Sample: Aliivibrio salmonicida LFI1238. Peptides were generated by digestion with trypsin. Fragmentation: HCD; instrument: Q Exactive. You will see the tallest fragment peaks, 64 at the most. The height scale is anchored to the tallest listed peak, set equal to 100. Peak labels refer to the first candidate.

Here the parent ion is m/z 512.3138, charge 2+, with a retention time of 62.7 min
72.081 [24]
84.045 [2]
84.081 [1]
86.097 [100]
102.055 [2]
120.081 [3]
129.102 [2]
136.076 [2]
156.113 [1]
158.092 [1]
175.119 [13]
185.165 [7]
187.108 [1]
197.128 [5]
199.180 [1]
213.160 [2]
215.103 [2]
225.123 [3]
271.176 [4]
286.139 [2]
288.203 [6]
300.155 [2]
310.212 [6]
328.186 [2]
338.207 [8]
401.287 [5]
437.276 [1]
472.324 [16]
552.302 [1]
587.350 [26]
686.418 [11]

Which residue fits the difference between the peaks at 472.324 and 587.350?
Peak-to-peak difference 115.026; matches aspartate (D), residue mass 115.027.

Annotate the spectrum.
175.12 y1; 288.20 y2; 401.29 y3; 472.32 y4; 587.35 y5; 686.42 y6; 225.12 b2; 338.21 b3; 437.28 b4; 552.30 b5; 158.09 y1-NH3; 271.18 y2-NH3; 84.05 a1; 197.13 a2; 310.21 a3; 185.17 IV-CO internal; 187.11 VD-CO internal; 213.16 IV internal; 215.10 VD internal; 286.14 VDA internal; 300.16 DAI internal; 328.19 IVD internal; 72.08 Imm-V; 86.10 Imm-L/I

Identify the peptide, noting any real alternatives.
(pyro)-QLIVDAIIR
Chance of being right: 99%

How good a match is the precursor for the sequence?
Calculated m/z: 512.3135; error: +0.6 ppm.

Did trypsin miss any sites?
None.

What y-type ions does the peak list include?
y1, y2, y3, y4, y5 and y6.